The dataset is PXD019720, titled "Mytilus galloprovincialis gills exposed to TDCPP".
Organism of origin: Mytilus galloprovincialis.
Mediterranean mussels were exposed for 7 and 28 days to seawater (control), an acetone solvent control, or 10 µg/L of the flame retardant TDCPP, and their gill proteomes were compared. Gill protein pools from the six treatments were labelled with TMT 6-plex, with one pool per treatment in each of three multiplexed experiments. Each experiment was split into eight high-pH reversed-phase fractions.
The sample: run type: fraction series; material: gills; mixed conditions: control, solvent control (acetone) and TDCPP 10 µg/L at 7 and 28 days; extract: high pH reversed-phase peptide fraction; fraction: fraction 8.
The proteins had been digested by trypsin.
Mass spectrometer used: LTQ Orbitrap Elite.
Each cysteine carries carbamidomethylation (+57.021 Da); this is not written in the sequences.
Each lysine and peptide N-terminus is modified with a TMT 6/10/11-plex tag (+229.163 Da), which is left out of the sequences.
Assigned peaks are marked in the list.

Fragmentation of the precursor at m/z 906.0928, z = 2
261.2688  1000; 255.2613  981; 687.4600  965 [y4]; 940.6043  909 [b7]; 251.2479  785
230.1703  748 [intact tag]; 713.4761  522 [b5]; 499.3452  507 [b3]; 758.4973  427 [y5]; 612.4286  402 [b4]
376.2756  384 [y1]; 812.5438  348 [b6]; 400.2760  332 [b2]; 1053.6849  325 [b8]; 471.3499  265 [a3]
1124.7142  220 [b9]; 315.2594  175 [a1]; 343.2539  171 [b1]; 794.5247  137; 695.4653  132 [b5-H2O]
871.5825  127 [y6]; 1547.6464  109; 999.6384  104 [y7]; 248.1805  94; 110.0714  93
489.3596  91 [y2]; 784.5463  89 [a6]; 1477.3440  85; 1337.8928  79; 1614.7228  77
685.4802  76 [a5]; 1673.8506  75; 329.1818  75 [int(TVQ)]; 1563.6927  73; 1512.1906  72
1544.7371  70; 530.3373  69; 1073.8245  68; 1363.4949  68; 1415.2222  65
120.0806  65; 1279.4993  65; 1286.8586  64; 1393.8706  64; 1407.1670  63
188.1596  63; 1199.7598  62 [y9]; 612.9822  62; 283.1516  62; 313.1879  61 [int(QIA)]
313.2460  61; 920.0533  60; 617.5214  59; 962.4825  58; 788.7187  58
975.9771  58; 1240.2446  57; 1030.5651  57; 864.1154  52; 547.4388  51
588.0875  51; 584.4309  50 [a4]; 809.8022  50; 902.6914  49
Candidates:
- LGVLTVQIAPTIK (confidence 0.99)
Modifications: only the fixed ones | Formula: C79[13C]8H153N17[15N]2O21 | Theoretical neutral mass: 1810.1698 Da | Precursor error: +0.7 ppm | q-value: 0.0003 | Protein match: Ig-like domain-containing protein (MGAL_10B033391, A0A8B6F4R8) | Location: 133-145 | Measured neutral mass: 1810.171 Da | Order not fixed by the main ion series: P10-T11